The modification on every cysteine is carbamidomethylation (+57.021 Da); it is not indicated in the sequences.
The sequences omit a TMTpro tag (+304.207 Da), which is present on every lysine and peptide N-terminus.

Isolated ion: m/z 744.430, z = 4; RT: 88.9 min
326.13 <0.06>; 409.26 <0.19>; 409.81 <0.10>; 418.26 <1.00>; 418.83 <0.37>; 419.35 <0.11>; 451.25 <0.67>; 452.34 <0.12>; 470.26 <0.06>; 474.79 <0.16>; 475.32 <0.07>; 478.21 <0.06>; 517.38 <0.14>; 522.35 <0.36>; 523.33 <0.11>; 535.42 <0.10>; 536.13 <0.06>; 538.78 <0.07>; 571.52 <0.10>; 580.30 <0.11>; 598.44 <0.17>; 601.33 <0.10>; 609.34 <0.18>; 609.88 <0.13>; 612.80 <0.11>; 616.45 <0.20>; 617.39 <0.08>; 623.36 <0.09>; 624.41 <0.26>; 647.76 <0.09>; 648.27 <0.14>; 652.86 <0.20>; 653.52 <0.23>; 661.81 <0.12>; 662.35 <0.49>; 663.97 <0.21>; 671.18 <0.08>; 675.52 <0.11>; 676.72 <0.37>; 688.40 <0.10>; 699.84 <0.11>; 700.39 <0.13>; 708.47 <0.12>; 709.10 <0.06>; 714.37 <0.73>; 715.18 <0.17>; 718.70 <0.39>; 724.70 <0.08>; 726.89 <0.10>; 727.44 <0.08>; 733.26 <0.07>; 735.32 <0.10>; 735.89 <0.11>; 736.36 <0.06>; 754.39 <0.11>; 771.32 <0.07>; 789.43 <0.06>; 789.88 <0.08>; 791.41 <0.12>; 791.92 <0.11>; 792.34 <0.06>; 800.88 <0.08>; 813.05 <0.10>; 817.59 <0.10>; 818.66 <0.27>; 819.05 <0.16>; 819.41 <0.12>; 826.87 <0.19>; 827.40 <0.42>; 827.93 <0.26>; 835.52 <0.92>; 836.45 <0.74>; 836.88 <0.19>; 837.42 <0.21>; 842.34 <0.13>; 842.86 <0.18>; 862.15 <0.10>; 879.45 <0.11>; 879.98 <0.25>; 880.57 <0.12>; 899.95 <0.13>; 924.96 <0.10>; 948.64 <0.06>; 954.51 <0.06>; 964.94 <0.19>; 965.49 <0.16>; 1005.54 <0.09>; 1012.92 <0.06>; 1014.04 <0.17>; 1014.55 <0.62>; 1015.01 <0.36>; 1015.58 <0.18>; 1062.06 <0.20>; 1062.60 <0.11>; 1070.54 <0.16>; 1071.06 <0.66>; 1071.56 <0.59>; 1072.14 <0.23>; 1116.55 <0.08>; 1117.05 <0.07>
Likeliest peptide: IVVQPLDAEQTTASGLVIPDTAK, probability 99%
Formula: C120[13C]14H226N28[15N]4O42
Backbone bonds with an ion: 12 of 22
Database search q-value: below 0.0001
Species: Streptomyces formicae
Interpreted peaks:
- 418.26: b1
- 451.25: y1
- 452.34: y1 iso1
- 517.38: b2
- 522.35: y2
- 523.33: y2 iso1
- 598.44: b3-H2O
- 616.45: b3
- 617.39: b3 iso1
- 623.36: y3
- 688.40: y11++
- 727.44: b4-NH3
- 789.43: y13++
- 835.52: y5
- 879.45: b14++
- 948.64: y6
- 954.51: b6
- 1014.55: b17++
- 1071.06: b18++

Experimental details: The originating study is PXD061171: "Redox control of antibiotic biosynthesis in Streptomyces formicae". Taxon: Streptomyces formicae. Sample conditions: material: whole-cell biomass; medium: SFM agar; time: 5 days growth. Peptides were generated by digestion with trypsin. The mass spectrometer used was Orbitrap Eclipse, with CID as the fragmentation method. Fragment m/z values are accurate only to about 0.5.